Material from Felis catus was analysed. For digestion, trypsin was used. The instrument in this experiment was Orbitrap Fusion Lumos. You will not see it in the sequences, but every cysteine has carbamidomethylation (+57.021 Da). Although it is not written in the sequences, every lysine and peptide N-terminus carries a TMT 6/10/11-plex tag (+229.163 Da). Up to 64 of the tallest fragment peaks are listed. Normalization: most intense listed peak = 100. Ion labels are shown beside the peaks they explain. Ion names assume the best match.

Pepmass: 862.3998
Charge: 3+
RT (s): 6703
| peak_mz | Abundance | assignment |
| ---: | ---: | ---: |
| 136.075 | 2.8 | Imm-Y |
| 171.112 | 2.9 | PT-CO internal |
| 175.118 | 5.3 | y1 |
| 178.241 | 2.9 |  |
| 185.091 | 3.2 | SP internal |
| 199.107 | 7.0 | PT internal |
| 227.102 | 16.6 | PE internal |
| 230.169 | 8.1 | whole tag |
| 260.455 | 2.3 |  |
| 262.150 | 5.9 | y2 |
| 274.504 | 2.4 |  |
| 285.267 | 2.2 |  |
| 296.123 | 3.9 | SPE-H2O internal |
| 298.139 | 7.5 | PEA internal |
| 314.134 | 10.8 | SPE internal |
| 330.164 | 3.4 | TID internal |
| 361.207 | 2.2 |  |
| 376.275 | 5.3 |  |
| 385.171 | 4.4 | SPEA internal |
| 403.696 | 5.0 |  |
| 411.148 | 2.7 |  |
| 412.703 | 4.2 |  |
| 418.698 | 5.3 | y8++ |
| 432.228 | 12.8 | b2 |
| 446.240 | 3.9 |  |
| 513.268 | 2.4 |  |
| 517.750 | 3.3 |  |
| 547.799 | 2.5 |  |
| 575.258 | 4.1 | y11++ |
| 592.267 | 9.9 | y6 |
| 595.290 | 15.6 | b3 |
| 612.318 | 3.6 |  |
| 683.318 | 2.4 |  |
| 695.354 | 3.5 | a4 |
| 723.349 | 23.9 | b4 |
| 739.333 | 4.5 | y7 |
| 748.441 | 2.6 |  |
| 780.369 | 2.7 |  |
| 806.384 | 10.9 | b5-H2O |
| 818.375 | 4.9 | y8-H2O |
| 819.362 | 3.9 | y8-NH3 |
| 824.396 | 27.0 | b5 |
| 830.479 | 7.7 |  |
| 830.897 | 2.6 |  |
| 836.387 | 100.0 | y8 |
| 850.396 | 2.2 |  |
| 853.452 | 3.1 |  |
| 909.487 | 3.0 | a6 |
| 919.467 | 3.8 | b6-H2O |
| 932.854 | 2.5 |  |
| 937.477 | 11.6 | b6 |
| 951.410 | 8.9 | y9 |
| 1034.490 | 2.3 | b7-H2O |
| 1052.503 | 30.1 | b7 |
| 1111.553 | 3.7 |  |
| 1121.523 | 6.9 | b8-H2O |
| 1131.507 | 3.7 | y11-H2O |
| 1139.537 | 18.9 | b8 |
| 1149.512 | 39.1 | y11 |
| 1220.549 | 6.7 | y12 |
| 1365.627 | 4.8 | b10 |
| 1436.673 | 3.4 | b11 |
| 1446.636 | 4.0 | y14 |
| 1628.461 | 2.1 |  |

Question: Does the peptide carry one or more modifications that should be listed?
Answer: Negative.

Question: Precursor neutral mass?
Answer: The m/z less the proton mass (1.00728), all multiplied by 3, is 2584.178 Da.

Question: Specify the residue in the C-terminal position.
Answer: That is arginine (R).

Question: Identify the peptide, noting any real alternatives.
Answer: {"SDYQTIDSPEAPTDPFGGSESR": "99%"}